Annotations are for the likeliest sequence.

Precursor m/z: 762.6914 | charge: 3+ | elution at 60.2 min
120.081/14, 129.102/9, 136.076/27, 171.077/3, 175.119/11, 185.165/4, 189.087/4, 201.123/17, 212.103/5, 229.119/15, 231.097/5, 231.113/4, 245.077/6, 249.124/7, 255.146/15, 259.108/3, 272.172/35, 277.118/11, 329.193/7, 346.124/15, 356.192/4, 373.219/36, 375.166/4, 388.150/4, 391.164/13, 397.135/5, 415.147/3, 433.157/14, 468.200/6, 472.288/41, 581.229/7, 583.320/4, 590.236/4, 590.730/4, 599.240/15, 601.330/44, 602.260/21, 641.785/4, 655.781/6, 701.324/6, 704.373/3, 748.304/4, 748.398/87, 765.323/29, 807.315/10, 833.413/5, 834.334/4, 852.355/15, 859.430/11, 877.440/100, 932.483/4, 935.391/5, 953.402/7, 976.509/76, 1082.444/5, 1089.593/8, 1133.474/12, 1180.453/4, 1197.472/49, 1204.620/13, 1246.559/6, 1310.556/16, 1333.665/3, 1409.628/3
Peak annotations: y1 +R at 175.119; y2 +P at 272.172; y3 +T at 373.219; y4 +V at 472.288; y5 +E at 601.330; y6 +F at 748.398; y7 +E at 877.440; y8 +V at 976.509; y9 +I at 1089.593; y10 +D at 1204.620; y11 +E at 1333.665; b3 +KM(ox)D at 391.164; b5 +PN at 602.260; b6 +Y at 765.323; b7 +S at 852.355; b8 +T at 953.402; b9 +E at 1082.444; b10 +D at 1197.472; b10^2+ at 599.240; b11 +I at 1310.556; b11^2+ at 655.781; b12 +V at 1409.628; y2-NH3 at 255.146; y3-NH3 at 356.192; y5-H2O at 583.320; y7-H2O at 859.430; b2-NH3 at 259.108; b6-CH4SO at 701.324; b6-NH3 at 748.304; b8-H2O at 935.391; b8-H2O^2+ at 468.200; b10-CH4SO at 1133.474; b10-NH3 at 1180.453; b10-H2O^2+ at 590.236; b10-NH3^2+ at 590.730; b11-CH4SO at 1246.559; internal-ST-H2O at 171.077; internal-ST at 189.087; internal-VT at 201.123; internal-PN at 212.103; internal-DI at 229.119; internal-TE at 231.097; internal-ED at 245.077; internal-EF-CO at 249.124; internal-EF at 277.118; internal-TED at 346.124; internal-PNY at 375.166; internal-STED at 433.157; imm F at 120.081; imm Y at 136.076
Match: KM(ox)DPNYSTEDIVEFEVTPR (very strong, 99%)
PTMs: oxidation on M2
Molecular formula: C99H152N24O36S
Precursor mass error: +0.1 ppm
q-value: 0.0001
Precursor neutral mass: 2285.052 Da
Order taken from the database: K1-D3, P4-N5

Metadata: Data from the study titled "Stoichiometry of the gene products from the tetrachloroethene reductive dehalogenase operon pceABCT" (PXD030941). This one is from Dehalobacter restrictus. Enzyme used for proteolysis: trypsin. Fragmentation: HCD; instrument: Orbitrap Exploris 480.